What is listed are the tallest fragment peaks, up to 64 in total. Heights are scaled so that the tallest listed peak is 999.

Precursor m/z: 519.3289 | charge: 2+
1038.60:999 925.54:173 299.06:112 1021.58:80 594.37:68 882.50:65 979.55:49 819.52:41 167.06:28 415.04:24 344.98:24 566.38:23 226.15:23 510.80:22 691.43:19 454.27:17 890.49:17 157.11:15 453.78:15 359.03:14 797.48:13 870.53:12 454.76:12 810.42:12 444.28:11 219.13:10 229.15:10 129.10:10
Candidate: LPRQVPKSL (0.90)
Modified residues: none
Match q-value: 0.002
Protein's organism: Homo sapiens
Explained peaks: {"y2": 219.13, "y4": 444.28, "b8 2+": 453.78, "a5": 566.38, "b5": 594.37, "b6": 691.43, "b7": 819.52}

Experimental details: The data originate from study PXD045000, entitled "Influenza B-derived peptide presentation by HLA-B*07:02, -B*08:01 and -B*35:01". This sample is of Homo sapiens origin. Experimental condition: strain: C1R.B*07:02; material: B-lymphoblastoid cells; genotype: transfected with HLA-B*07:02; treatment: uninfected; extract: HLA class I peptides immunopurified with W6/32 antibody; fraction: pool 3. No protease digestion was performed before the peptides were measured. Data acquired on Q Exactive.